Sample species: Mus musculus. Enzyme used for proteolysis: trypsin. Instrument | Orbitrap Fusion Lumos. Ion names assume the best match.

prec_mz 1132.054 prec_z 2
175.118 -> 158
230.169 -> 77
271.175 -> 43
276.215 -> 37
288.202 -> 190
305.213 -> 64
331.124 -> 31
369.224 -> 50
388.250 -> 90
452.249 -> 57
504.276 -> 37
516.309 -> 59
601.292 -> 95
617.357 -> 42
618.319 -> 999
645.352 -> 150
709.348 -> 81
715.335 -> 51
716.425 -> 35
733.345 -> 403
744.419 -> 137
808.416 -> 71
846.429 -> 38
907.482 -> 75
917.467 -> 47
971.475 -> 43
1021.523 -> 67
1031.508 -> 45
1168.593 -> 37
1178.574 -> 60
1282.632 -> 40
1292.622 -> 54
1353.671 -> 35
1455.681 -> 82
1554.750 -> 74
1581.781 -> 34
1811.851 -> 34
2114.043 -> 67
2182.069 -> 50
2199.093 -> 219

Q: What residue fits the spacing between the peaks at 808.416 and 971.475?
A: Gap 163.059: tyrosine (Y), residue mass 163.063.

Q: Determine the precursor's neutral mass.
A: The neutral mass is 2262.093 Da, from (m/z − 1.00728) × 2.

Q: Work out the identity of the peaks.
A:
y1 +R 175.118
y2 +I 288.202
y4 +SE 504.276
y5 +N 618.319
y6 +N(deam) 733.345
y7 +I 846.429
y8 +A 917.467
y9 +N 1031.508
y10 +F 1178.574
y11 +N 1292.622
y12 +Y 1455.681
y13 +V 1554.750
y15 +QE 1811.851
b1 +(tmtpro)-M(ox) 452.249
b3 +QE 709.348
b4 +V 808.416
b5 +Y 971.475
y2-NH3 271.175
y5-NH3 601.292
y6-H2O 715.335
b2-CH4SO 516.309
b3-CH4SO 645.352
b4-CH4SO 744.419
b5-CH4SO 907.482
b6-CH4SO 1021.523
b7-CH4SO 1168.593
b8-CH4SO 1282.632
b9-CH4SO 1353.671
b11-CH4SO 1581.781
internal NSE 331.124
intact tag 305.213

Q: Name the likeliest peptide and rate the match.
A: (tmtpro)-M(ox)QEVYNFNAIN(deam)NSEIR
Conf.: 99%

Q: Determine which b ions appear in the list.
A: b1, b3, b4 and b5.

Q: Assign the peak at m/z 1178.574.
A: The peak at m/z 1178.574 is y10: the last 10 residues (FNAINNSEIR), charge 1+.